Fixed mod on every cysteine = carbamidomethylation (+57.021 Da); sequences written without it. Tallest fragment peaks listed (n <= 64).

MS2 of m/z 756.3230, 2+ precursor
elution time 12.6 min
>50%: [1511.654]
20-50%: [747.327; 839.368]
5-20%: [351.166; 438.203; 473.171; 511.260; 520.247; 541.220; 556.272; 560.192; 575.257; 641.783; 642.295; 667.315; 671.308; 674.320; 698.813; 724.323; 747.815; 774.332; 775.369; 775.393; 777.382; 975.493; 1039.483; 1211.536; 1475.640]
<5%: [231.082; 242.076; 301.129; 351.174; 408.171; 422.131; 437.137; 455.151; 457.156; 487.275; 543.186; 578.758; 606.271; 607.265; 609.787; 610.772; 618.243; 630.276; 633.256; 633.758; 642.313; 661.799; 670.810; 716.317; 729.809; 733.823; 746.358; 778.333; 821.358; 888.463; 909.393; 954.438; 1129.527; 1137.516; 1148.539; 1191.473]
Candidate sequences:
* DGGAGDSLTYHSGM[Oxidation]K - 99%
Modified residues: oxidation on M14
Formula: C61H94N18O25S
Matched intensity: 49%
Order not shown by the fragments: G5-D6, G13-K15
Peak identities: [(351.166, "y3+"), (438.203, "y4+"), (455.151, "b6-H2O+"), (473.171, "b6+"), (511.260, "y5-CH4SO+"), (520.247, "y9++"), (560.192, "b7+"), (575.257, "y5+"), (606.271, "y11++"), (609.787, "y12-CH4SO++"), (641.783, "y12++"), (661.799, "y13-NH3++"), (674.320, "y6-CH4SO+"), (698.813, "y14++"), (724.323, "parent-CH4SO++"), (747.327, "parent-H2O++"), (747.815, "parent-NH3++"), (774.332, "b9+"), (775.369, "y7-CH4SO+"), (821.358, "y7-H2O+"), (839.368, "y7+"), (975.493, "y9-CH4SO+"), (1039.483, "y9+"), (1211.536, "y11+")]

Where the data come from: Digestion: trypsin. Tandem mass spectra were obtained on timsTOF Pro.